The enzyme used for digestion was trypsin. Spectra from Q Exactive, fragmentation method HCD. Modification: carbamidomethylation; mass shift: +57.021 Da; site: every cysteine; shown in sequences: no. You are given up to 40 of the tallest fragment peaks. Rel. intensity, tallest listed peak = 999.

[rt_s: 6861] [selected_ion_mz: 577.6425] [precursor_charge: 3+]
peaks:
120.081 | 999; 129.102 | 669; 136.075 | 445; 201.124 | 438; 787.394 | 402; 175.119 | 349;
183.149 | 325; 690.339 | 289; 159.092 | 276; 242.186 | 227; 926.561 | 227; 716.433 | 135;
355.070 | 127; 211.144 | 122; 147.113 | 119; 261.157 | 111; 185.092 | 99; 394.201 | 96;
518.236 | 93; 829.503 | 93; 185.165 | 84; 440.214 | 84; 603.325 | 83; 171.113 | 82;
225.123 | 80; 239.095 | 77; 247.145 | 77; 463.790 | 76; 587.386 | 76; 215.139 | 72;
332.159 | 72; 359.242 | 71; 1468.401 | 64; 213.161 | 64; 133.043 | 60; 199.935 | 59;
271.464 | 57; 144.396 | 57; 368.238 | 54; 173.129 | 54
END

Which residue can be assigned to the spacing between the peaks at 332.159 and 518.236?
Delta = 186.077; match: tryptophan (W) (residue mass 186.079).

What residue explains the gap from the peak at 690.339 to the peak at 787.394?
The difference is 97.055, which corresponds to proline (P), residue mass 97.053.

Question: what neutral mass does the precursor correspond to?
1729.906 Da; that is (m/z − 1.00728) times 3.

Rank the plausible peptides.
- SPFWILSIPSEDIAR (high, 99%)

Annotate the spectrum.
ion	m/z
F immonium	120.081
W immonium	159.092
y1	175.119
b2	185.092
b3	332.159
y3	359.242
y7²⁺	394.201
b4	518.236
y6	690.339
y7	787.394

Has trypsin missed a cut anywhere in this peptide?
None present.

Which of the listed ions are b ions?
b2, b3 and b4.